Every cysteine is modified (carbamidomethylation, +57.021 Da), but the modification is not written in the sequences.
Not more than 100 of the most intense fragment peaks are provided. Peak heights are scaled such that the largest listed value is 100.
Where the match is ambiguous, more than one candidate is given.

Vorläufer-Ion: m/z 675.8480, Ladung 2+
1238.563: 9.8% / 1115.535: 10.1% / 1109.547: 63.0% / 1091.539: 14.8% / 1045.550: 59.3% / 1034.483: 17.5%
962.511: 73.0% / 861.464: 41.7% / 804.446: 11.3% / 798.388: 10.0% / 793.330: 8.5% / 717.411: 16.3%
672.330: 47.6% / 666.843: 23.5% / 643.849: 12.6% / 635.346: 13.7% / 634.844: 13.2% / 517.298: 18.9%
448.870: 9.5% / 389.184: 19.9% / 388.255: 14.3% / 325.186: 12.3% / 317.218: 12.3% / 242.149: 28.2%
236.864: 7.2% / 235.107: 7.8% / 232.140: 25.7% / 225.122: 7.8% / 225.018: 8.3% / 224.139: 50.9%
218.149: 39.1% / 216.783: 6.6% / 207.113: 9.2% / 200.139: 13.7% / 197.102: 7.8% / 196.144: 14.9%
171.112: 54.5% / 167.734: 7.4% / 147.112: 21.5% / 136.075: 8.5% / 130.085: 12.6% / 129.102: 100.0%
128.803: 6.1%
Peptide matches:
1) (+42.01)-AKM(+15.99)TGSSIEAVAK (90%)
Chemical formula: C56H99N15O21S
Mass error: -3.4 ppm
Protein: Periplasmic chaperone PpiD (Fjoh_1415, A5FK18)
Residues: 582-594
Neutral mass: 1349.681 Da
Stretches of unproven order: A1-K2, S7-I8
Matched peaks:
| m/z | ion |
|---|---|
| 129.102 | y1-H2O |
| 130.085 | y1-NH3 |
| 147.112 | y1 |
| 171.112 | AV internal |
| 200.139 | y2-H2O |
| 218.149 | y2 |
| 224.139 | b2-H2O |
| 225.122 | b2-NH3 |
| 242.149 | b2 |
| 317.218 | y3 |
| 325.186 | b3-CH4SO |
| 388.255 | y4 |
| 389.184 | b3 |
| 517.298 | y5 |
| 643.849 | precursor-CH4SO++ |
| 666.843 | precursor-H2O++ |
| 717.411 | y7 |
| 804.446 | y8 |
| 861.464 | y9 |
| 962.511 | y10 |
| 1034.483 | b10 |
| 1045.550 | y11-CH4SO |
| 1091.539 | y11-H2O |
| 1109.547 | y11 |
| 1115.535 | b11-H2O |

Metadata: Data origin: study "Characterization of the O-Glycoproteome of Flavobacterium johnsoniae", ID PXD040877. organism=Flavobacterium johnsoniae UW101. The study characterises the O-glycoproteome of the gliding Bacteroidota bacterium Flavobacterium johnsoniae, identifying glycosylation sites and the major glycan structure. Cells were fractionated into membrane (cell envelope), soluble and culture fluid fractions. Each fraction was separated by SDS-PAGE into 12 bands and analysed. Sample conditions: strain: UW101; extract: SDS-PAGE gel bands, trypsin digest. Enzyme used for proteolysis: trypsin. The mass spectrometer used for acquisition was Orbitrap Fusion Lumos.